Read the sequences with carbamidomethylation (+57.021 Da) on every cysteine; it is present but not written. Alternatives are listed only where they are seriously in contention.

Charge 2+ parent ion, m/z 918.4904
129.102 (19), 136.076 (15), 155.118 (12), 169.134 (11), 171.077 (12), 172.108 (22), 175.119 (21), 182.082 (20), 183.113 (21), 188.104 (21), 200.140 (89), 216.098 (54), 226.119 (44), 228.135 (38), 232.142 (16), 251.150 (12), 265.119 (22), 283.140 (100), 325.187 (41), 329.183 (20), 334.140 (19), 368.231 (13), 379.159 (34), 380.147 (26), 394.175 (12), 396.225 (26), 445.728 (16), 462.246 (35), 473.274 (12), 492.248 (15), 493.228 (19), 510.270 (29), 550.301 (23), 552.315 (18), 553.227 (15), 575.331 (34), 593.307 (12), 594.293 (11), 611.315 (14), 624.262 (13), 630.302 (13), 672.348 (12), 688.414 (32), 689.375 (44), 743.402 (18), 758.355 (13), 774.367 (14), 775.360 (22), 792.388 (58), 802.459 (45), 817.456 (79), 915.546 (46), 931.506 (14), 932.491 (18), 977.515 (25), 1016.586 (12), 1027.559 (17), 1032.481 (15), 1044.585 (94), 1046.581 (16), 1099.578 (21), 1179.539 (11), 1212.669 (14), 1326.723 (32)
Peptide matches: {"NLPQVHILEPGQLNTY": "confident"}
Formula: C83H130N22O25
Calculated mass: 1834.9577 Da
Explained intensity: 67%
Protein: Large ribosomal subunit protein uL4 (rplD, A0ABY6IA68)
Location: 169-184
Taxon: Streptomyces peucetius
Cleavage: one end was not made by the enzyme
Explained peaks:
- 136.076: immonium Y
- 182.082: y1
- 188.104: int NT-CO
- 200.140: a2
- 216.098: int NT
- 226.119: int PQ
- 228.135: b2
- 251.150: int HI
- 265.119: y2-H2O
- 283.140: int PGQ
- 325.187: b3
- 329.183: int LNT
- 379.159: y3-H2O
- 380.147: y3-NH3
- 396.225: int PGQL
- 462.246: int PQVH
- 492.248: y4-H2O
- 493.228: y4-NH3
- 510.270: int PGQLN
- 552.315: b5
- 575.331: int PQVHI
- 611.315: int PGQLNT
- 672.348: b6-NH3
- 688.414: int PQVHIL
- 689.375: b6
- 775.360: y7-NH3
- 792.388: y7
- 802.459: b7
- 915.546: b8
- 1016.586: a9
- 1027.559: b9-NH3
- 1044.585: b9
- 1326.723: b12

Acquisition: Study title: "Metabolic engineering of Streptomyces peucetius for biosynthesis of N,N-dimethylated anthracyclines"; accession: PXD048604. The biological material was derived from Streptomyces peucetius subsp. caesius. The digestion used trypsin. Instrument: Q Exactive HF (fragmentation by HCD).